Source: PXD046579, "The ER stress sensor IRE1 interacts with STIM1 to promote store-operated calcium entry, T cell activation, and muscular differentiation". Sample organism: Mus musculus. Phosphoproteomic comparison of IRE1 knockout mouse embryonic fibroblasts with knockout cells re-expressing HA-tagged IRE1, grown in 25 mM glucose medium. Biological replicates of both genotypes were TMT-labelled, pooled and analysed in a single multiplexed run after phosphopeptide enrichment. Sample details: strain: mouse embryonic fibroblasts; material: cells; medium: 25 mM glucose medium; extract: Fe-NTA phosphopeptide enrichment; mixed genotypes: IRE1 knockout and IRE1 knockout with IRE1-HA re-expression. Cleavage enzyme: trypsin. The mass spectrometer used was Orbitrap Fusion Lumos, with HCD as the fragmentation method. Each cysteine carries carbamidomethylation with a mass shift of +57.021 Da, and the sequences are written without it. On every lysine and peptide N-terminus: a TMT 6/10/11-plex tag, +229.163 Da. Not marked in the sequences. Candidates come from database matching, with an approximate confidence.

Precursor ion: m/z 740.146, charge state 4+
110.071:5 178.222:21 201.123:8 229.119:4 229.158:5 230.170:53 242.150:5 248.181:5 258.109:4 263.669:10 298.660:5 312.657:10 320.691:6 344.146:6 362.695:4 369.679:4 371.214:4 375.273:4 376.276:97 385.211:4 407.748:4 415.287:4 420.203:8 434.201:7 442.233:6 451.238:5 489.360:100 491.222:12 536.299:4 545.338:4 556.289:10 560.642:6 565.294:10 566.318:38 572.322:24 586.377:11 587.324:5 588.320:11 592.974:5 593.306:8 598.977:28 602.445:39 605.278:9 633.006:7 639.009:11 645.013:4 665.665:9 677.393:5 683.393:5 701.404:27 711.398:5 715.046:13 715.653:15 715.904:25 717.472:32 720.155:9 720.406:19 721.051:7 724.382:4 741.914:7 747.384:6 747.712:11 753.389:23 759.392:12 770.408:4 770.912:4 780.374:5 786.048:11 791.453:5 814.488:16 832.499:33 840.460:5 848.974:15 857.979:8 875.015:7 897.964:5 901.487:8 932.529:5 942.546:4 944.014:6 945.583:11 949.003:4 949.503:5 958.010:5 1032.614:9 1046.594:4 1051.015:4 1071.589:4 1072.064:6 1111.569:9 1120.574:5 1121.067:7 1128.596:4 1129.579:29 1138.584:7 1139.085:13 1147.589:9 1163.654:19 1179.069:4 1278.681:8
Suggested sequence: ARS[Phospho]NENLDKIDMSLDDIIK (0.99)
Modifications: phosphorylation on S3
Monoisotopic mass: 2956.5549 Da
Intensity explained: 62%
Bonds covered: 16 of 18
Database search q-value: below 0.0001
Species: Mus musculus
Peaks accounted for:
| m/z | ion |
|---|---|
| 376.28 | y(1) +K |
| 489.36 | y(2) +I |
| 602.45 | y(3) +I |
| 717.47 | y(4) +D |
| 832.50 | y(5) +D |
| 945.58 | y(6) +L |
| 1032.61 | y(7) +S |
| 1163.65 | y(8) +M |
| 1278.68 | y(9) +D |
| 875.02 | y(11)(2+) +KI |
| 932.53 | y(12)(2+) +D |
| 229.16 | b(2)(2+) +AR |
| 312.66 | b(3)(2+) +S[Phospho] |
| 369.68 | b(4)(2+) +N |
| 434.20 | b(5)(2+) +E |
| 491.22 | b(6)(2+) +N |
| 605.28 | b(8)(2+) +LD |
| 897.96 | b(11)(2+) +KID |
| 598.98 | b(11)(3+) |
| 747.71 | b(15)(3+) |
| 786.05 | b(16)(3+) +D |
| 814.49 | y(5)-18 |
| 407.75 | y(5)-18(2+) |
| 263.67 | b(3)-98(2+) |
| 320.69 | b(4)-98(2+) |
| 385.21 | b(5)-98(2+) |
| 442.23 | b(6)-98(2+) |
| 1111.57 | b(8)-98 |
| 556.29 | b(8)-98(2+) |
| 791.45 | b(10)-98(2+) |
| 848.97 | b(11)-98(2+) |
| 958.01 | b(13)-98(2+) |
| 1072.06 | b(15)-98(2+) |
| 1129.58 | b(16)-98(2+) |
| 715.65 | p-98(4+) |
| 201.12 | internal SL |
| 229.12 | internal LD |
| 344.15 | internal LDD |
| 586.38 | internal LDK |
| 701.40 | internal DKID |
| 230.17 | cleaved tag |
| 715.90 | p-98(4+) isotope |